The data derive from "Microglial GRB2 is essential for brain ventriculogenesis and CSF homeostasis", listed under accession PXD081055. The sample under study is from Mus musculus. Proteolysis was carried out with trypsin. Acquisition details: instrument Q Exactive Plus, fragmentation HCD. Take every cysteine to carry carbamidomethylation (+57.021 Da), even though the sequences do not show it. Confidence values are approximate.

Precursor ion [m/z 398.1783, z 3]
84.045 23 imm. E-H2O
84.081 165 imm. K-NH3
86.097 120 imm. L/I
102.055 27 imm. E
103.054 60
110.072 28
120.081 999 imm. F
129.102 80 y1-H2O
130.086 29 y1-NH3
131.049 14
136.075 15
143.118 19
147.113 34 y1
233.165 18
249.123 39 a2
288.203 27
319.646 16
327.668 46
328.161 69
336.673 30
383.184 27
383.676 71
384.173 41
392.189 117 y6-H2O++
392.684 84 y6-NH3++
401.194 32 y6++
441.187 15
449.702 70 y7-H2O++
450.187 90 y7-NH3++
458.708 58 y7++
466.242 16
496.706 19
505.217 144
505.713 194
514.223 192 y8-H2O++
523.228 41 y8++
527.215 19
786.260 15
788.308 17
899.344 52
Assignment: FEDENFILK and a calcium ion in place of two protons (+37.947 Da), position not fixed by the fragments - 90%
Source protein: Peptidyl-prolyl cis-trans isomerase A (Ppia, P17742)